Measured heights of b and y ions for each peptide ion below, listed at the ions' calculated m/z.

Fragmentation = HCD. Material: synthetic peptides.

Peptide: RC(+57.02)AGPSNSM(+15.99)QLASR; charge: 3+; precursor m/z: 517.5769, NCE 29
175.1190 14 y1
223.1024 6 b4++
262.1510 29 y2
271.6288 4 b5++
315.1448 5 b6++
317.1390 6 b2
333.1881 91 y3
361.1867 14 y6++
372.1663 6 b7++
388.1761 16 b3
404.7027 15 y7++
415.6823 21 b8++
445.1976 83 b4
446.2722 84 y4
461.7242 1 y8++
489.2000 16 b9++
542.2504 1 b5
553.2293 5 b10++
553.7666 4 y10++
574.3307 100 y5
609.7714 2 b11++
629.2824 43 b6
721.3661 28 y6
743.3253 70 b7
808.3982 22 y7
830.3574 19 b8
922.4411 6 y8
977.3928 10 b9
1009.4731 4 y9
1105.4513 4 b10

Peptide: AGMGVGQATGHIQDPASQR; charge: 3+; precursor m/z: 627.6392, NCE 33
129.0659 3 b2
175.1190 5 y1
260.1064 4 b3
279.6534 2 y5++
303.1775 2 y2
317.1278 16 b4
390.2096 4 y3
416.1962 4 b5
473.2177 1 b6
526.2676 10 y9++
554.7783 9 y10++
558.2994 100 y5
605.3022 13 y11++
640.8207 20 y12++
673.3264 12 y6
704.8500 4 y13++
733.3608 63 y14++
782.8950 12 y15++
801.3849 28 y7
811.4057 30 y16++
876.9260 2 y17++
905.4366 2 y18++
914.4690 21 y8
1051.5280 6 y9
1108.5494 10 y10
1209.5970 6 y11
1280.6342 3 y12

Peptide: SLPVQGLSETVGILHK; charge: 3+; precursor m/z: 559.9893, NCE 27
147.1128 4 y1
201.1234 21 b2
284.1717 4 y2
298.1761 1 b3
333.7185 3 y6++
384.2423 3 y7++
397.2558 5 y3
492.2797 3 y9++
510.3398 1 y4
567.3613 24 y5
577.3324 9 y11++
582.3246 3 b6
641.3617 26 y12++
666.4297 5 y6
690.8959 9 y13++
739.4223 100 y14++
767.4774 6 y7
896.5200 3 y8
983.5520 8 y9
1153.6576 5 y11
1281.7048 2 b13
1281.7162 2 y12

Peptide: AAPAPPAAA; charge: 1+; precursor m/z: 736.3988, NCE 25
143.0815 1 b2
232.1292 1 y3
240.1343 3 b3
311.1714 3 b4
329.1819 1 y4
408.2242 7 b5
426.2347 100 y5
497.2718 1 y6
505.2769 3 b6
576.3140 5 b7
594.3246 32 y7
647.3511 11 b8
665.3617 1 y8

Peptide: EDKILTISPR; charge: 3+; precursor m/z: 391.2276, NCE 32
136.5895 3 y2++
175.1190 44 y1
180.1055 3 y3++
236.6475 1 y4++
272.1717 36 y2
287.1714 1 y5++
359.2037 100 y3
373.1718 5 b3
472.2878 54 y4
486.2558 11 b4
573.3355 33 y5
599.3399 3 b5
686.4196 4 y6
700.3876 2 b6
799.5036 1 y7

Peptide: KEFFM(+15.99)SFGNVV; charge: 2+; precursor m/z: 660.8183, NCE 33
118.0863 16 y1
217.1547 25 y2
258.1448 8 b2
350.1622 5 b5++
393.6782 5 b6++
405.2133 16 b3
495.7231 2 b8++
552.2817 15 b4
552.7446 2 b9++
602.2788 10 b10++
699.3171 19 b5
786.3491 31 b6
916.4233 2 y8
933.4175 20 b7
990.4390 28 b8
1104.4819 100 b9
1203.5503 6 b10